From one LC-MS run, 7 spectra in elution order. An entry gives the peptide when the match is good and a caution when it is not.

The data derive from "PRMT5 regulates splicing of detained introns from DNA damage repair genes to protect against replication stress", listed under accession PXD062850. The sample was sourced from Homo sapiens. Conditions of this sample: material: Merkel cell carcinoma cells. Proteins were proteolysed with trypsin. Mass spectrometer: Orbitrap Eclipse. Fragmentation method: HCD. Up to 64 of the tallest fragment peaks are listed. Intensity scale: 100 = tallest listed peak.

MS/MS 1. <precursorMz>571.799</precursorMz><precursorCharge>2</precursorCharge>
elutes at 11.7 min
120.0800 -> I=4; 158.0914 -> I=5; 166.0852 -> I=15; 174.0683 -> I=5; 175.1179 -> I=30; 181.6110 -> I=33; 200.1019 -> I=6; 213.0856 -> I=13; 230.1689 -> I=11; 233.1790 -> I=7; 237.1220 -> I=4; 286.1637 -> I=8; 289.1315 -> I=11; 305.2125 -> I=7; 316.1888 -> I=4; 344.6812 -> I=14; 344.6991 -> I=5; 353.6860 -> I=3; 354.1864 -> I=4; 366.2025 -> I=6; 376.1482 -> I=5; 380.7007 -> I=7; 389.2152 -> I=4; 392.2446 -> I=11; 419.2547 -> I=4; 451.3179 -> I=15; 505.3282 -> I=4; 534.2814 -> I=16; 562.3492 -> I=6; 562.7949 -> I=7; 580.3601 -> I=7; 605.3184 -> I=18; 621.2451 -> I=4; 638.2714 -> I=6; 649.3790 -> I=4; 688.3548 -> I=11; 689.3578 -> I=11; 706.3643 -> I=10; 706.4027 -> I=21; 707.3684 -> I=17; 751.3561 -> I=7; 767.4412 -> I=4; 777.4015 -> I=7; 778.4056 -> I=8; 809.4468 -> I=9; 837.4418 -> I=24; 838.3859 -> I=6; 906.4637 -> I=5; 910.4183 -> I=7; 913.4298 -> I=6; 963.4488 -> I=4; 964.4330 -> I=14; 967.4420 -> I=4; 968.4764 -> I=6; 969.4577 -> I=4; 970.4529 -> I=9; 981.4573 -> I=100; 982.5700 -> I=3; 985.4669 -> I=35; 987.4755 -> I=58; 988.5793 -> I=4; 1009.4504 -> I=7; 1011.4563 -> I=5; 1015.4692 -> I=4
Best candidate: (tmtpro)-SLGSGMMR
How sure: confident
Bond coverage: 7 of 7
Fragment matches: {"y1-NH3": 158.0914, "y1": 175.1179, "y2-NH3": 289.1315, "whole tag": 305.2125, "b1": 392.2446, "b2": 505.3282, "b3": 562.3492, "parent-H2O 2+": 562.7949, "y6-NH3": 621.2451, "y6": 638.2714, "b4": 649.3790, "b5": 706.4027, "y7": 751.3561, "a6": 809.4468, "b6": 837.4418, "b7": 968.4764}

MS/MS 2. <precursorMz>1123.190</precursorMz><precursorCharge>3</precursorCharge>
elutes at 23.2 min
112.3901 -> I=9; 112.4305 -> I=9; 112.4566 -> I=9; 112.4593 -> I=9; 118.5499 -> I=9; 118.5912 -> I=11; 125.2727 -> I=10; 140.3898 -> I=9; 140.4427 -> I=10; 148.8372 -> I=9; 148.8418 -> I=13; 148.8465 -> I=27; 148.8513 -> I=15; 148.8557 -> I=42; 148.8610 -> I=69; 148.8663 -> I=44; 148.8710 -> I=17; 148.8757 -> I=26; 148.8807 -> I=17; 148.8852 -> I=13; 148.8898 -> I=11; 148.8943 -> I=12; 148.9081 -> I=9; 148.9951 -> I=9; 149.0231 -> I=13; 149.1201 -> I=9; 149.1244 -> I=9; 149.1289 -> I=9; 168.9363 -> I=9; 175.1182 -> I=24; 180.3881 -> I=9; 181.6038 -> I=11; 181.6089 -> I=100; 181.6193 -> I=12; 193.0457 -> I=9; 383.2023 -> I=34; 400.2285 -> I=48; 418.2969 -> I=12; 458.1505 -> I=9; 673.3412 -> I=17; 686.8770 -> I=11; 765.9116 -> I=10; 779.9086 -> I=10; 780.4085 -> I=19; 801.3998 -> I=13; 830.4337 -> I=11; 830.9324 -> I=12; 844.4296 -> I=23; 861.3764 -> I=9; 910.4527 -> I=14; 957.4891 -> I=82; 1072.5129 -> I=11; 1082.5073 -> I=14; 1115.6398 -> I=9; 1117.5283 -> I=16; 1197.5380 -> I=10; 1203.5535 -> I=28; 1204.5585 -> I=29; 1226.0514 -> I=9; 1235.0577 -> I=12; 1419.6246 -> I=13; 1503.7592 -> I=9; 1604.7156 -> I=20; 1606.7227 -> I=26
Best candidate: (tmtpro)-IQRPNTTQEGEEMETDMDGVQC(cam)IPQR as its M+1 isotope
How sure: confident
Bond coverage: 13 of 25
Fragment matches: {"y1": 175.1182, "y3-NH3": 383.2023, "y3": 400.2285, "b1": 418.2969, "y5": 673.3412, "b9 2+": 686.8770, "b11 2+": 779.9086, "b11 2+ isotope": 780.4085, "y6": 801.3998, "b12 2+": 844.4296, "y8": 957.4891, "y9": 1072.5129, "b16 2+": 1082.5073, "b7": 1115.6398, "y10": 1203.5535, "y10 isotope": 1204.5585, "y12": 1419.6246}

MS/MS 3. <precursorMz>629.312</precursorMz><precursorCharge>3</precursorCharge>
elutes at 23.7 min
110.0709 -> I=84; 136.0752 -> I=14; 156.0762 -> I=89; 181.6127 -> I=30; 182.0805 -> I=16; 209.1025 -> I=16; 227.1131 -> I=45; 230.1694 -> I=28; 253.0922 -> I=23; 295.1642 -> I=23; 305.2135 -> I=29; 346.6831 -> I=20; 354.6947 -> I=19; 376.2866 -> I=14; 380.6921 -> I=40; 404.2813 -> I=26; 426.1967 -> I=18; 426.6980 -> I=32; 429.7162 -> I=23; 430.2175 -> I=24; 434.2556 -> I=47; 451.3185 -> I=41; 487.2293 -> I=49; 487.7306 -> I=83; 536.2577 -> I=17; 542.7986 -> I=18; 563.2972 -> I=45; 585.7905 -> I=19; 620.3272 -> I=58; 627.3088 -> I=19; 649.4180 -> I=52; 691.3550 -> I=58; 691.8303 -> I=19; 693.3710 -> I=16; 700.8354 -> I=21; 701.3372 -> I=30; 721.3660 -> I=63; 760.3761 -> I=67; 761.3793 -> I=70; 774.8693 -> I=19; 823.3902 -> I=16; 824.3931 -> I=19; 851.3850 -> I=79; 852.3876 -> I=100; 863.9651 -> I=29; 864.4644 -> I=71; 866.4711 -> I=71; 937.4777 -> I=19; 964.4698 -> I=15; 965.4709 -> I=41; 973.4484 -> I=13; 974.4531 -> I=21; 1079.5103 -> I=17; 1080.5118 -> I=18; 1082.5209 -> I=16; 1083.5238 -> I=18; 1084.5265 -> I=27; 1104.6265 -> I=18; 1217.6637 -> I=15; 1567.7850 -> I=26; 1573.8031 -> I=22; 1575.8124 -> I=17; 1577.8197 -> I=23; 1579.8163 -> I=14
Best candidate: (tmtpro)-TEGEHDPVTEFIAH
How sure: leaning
Fragment matches: {"H immonium": 110.0709, "y1": 156.0762, "y2-H2O": 209.1025, "y2": 227.1131, "whole tag": 305.2135, "b5 2+": 429.7162, "b5 2+ isotope": 430.2175, "b6 2+": 487.2293, "a4": 693.3710, "b4": 721.3660, "b6": 973.4484}

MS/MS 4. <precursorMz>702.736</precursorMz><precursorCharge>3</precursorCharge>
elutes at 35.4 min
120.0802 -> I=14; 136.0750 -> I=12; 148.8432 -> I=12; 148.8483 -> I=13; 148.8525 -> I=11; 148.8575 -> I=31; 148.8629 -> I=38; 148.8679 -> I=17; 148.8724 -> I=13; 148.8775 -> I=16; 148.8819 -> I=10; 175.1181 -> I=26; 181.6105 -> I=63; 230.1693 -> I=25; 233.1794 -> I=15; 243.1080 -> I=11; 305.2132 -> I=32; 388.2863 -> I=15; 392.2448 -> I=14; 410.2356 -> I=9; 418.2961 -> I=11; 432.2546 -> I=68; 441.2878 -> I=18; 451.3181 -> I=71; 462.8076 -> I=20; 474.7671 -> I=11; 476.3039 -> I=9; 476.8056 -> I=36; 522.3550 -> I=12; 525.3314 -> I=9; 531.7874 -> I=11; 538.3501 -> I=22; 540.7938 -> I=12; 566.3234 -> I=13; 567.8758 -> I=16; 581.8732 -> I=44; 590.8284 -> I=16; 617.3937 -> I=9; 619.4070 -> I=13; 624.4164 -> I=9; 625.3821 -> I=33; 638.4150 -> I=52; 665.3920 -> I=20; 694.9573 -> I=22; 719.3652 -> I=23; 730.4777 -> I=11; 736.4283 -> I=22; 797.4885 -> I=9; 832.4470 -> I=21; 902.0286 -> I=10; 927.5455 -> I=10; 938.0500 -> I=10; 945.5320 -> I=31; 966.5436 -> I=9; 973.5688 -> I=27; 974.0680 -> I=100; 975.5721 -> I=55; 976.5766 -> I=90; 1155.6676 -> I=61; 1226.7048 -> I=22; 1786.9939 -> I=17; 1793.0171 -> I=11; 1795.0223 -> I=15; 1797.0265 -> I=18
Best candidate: (tmtpro)-FNVATQNVSTLSSK(tmtpro) as its M+2 isotope
How sure: leaning
Fragment matches: {"F immonium": 120.0802, "whole tag": 305.2132, "y1": 451.3181, "y2": 538.3501, "b2": 566.3234, "y3": 625.3821, "b3": 665.3920, "b4": 736.4283}

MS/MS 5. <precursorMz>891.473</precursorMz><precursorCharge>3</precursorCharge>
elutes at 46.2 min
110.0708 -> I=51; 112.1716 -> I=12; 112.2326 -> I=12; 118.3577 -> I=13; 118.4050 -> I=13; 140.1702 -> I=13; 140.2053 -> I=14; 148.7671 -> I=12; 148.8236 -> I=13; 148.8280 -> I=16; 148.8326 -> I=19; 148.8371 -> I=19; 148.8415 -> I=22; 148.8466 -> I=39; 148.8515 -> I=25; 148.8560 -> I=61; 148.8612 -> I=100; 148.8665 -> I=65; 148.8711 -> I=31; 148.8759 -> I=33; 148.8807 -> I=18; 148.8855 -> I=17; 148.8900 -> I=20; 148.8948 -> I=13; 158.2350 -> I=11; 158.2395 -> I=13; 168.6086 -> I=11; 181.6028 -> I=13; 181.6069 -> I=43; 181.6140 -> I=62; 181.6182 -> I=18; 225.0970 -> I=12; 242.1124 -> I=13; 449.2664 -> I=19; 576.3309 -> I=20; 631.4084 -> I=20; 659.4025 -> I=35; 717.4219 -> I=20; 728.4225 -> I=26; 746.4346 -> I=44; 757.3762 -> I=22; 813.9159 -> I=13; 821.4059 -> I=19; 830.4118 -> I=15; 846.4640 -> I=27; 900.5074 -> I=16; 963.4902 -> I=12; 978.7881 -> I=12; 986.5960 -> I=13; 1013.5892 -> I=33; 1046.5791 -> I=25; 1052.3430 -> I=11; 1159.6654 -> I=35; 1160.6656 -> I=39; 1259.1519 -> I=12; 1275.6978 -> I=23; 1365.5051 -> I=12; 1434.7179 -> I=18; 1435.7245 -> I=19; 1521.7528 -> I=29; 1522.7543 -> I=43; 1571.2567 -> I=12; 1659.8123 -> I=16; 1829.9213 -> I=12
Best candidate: (tmtpro)-SGPISPGIHSC(cam)DLTVEGLATVTR as its M+1 isotope
How sure: confident
Bond coverage: 11 of 22
Fragment matches: {"H immonium": 110.0708, "int(SPG)": 242.1124, "b2": 449.2664, "a4": 631.4084, "b4": 659.4025, "y7": 717.4219, "b5-H2O": 728.4225, "b5": 746.4346, "y8": 846.4640, "b7": 900.5074, "y18 2+": 963.4902, "b8": 1013.5892, "y10": 1046.5791, "y11": 1159.6654, "y11 isotope": 1160.6656, "y13": 1434.7179, "y13 isotope": 1435.7245, "y14": 1521.7528, "y14 isotope": 1522.7543}

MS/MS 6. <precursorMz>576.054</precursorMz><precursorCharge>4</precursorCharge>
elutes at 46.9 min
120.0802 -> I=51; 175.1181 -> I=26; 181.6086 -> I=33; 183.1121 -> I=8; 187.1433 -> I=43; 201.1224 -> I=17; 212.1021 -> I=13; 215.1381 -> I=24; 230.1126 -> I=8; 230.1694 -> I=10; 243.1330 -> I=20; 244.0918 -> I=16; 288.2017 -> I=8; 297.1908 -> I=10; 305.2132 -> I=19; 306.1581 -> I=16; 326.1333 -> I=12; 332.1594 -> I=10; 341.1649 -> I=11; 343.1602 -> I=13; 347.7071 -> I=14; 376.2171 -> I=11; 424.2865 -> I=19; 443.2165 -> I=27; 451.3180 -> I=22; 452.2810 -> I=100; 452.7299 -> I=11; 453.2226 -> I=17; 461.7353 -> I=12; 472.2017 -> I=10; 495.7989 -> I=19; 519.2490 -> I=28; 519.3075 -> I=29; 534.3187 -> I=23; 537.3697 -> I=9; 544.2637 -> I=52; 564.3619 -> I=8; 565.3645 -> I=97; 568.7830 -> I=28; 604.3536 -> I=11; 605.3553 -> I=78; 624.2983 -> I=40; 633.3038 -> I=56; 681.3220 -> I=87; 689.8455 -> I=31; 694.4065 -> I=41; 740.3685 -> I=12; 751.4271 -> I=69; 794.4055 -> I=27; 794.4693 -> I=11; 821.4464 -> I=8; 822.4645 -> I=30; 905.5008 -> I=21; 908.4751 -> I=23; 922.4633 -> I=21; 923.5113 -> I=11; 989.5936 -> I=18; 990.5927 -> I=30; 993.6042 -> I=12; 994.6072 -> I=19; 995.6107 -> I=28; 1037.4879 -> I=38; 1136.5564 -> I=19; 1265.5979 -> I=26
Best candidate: (tmtpro)-FLEGATIEVDQIHTHMR
How sure: confident
Bond coverage: 16 of 16
Fragment matches: {"F immonium": 120.0802, "y1": 175.1181, "int(TI-CO)": 187.1433, "int(GAT-H2O)": 212.1021, "int(TI)": 215.1381, "int(GAT)": 230.1126, "int(LE)": 243.1330, "int(DQ)": 244.0918, "whole tag": 305.2132, "y2": 306.1581, "y5-H2O 2+": 332.1594, "y5 2+": 341.1649, "int(VDQ)": 343.1602, "a1": 424.2865, "y3": 443.2165, "b1": 452.2810, "y7-H2O 2+": 452.7299, "y7-NH3 2+": 453.2226, "y7 2+": 461.7353, "int(EVDQ)": 472.2017, "y8 2+": 519.2490, "a2": 537.3697, "y4": 544.2637, "b2": 565.3645, "y9 2+": 568.7830, "y10-H2O 2+": 624.2983, "y10 2+": 633.3038, "y5": 681.3220, "y11 2+": 689.8455, "b3": 694.4065, "y12 2+": 740.3685, "b4": 751.4271, "y6": 794.4055, "a5": 794.4693, "b5": 822.4645, "b6-H2O": 905.5008, "y7": 922.4633, "b6": 923.5113, "y8": 1037.4879, "y9": 1136.5564, "y10": 1265.5979}

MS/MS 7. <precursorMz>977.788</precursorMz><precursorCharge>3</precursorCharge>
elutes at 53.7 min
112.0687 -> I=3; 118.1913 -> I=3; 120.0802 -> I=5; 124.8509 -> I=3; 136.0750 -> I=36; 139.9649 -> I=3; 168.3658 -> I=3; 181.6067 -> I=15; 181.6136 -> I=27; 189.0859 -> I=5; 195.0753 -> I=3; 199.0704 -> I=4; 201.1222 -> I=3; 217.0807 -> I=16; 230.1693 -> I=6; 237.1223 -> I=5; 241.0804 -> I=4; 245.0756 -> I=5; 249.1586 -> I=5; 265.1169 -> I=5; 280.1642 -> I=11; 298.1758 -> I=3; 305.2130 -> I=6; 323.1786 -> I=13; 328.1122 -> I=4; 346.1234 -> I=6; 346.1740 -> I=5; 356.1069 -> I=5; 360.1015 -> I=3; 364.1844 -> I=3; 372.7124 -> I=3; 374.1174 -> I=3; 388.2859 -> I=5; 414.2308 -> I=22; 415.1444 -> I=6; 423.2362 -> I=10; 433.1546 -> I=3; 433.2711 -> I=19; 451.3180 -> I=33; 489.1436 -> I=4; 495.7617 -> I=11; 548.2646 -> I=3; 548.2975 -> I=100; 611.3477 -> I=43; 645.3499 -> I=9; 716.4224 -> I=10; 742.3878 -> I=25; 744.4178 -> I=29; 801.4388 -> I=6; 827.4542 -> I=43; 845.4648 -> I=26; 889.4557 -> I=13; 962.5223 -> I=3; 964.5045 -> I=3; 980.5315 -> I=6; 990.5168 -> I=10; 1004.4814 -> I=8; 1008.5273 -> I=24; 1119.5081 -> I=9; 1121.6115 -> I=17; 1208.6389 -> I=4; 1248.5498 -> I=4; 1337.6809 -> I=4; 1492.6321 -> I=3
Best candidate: (tmtpro)-QDPVTYISETDEEDDFMC(cam)K(tmtpro) as its M+1 isotope
How sure: confident
Bond coverage: 17 of 18
Fragment matches: {"F immonium": 120.0802, "Y immonium": 136.0750, "int(SE-CO)": 189.0859, "int(SE-H2O)": 199.0704, "int(VT)": 201.1222, "int(SE)": 217.0807, "int(TY-CO)": 237.1223, "int(DE)": 245.0756, "int(TY)": 265.1169, "int(PVT-H2O)": 280.1642, "int(PVT)": 298.1758, "whole tag": 305.2130, "int(ETD-H2O)": 328.1122, "int(ETD)": 346.1234, "int(VTY-H2O)": 346.1740, "int(DEE-H2O)": 356.1069, "int(EDD)": 360.1015, "int(VTY)": 364.1844, "int(DEE)": 374.1174, "int(SETD)": 433.1546, "b1": 433.2711, "y1": 451.3180, "int(DEED)": 489.1436, "b2": 548.2975, "y2": 611.3477, "b3": 645.3499, "a4": 716.4224, "y3": 742.3878, "b4": 744.4178, "b5-H2O": 827.4542, "b5": 845.4648, "y4": 889.4557, "a6": 980.5315, "b6-H2O": 990.5168, "y5": 1004.4814, "b6": 1008.5273, "y6": 1119.5081, "b7": 1121.6115, "b8": 1208.6389, "y7": 1248.5498, "b9": 1337.6809, "y9": 1492.6321}